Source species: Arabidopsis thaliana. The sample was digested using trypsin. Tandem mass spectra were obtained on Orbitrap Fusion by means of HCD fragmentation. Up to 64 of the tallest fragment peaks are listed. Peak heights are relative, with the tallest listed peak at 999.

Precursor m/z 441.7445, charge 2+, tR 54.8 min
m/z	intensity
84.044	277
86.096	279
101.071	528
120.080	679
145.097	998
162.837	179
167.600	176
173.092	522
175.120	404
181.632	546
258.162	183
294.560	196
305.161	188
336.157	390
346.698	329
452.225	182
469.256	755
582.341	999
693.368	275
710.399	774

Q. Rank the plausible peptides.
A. TAQIFFR 95%

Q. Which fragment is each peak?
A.
- 84.044: imm(Q-NH3)
- 86.096: imm(L/I)
- 101.071: imm(Q)
- 120.080: imm(F)
- 145.097: a2
- 173.092: b2
- 175.120: y1
- 305.161: y2-NH3
- 452.225: y3-NH3
- 469.256: y3
- 582.341: y4
- 693.368: y5-NH3
- 710.399: y5